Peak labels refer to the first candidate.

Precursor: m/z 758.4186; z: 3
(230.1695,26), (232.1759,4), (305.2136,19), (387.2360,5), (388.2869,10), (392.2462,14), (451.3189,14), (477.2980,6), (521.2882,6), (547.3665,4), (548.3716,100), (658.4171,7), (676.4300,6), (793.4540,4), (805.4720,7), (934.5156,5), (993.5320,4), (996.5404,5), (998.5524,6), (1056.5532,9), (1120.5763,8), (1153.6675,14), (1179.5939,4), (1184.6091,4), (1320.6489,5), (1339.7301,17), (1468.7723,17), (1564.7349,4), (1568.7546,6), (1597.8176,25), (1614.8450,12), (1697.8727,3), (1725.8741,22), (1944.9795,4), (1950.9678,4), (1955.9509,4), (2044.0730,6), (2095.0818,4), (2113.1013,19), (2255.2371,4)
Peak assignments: 451.32 [y1], 548.37 [y2], 676.43 [y3], 805.47 [y4], 934.52 [y5], 1120.58 [y7], 1320.65 [y9], 392.25 [b1], 521.29 [b2], 477.30 [b3++], 1153.67 [b5], 1339.73 [b7], 1468.77 [b8], 1597.82 [b9], 1725.87 [b10], 658.42 [y3-H2O], 1697.87 [a10], 305.21 [whole tag]
Possible peptides:
* (tmtpro)-SEK(tmtpro)AEGEEEQPK(tmtpro) (prob. 99%)
PTMs: a TMTpro tag on the N-terminus, a TMTpro tag on K3 and a TMTpro tag on K12; Calculated monoisotopic mass: 2272.2368 Da; Explained intensity: 66%; Cleavages seen: 9 of 11; Taxon: Mus musculus

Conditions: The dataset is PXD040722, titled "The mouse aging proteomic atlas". Source organism: Mus musculus. Digestion of the proteins employed trypsin. The data come from Orbitrap Fusion Lumos.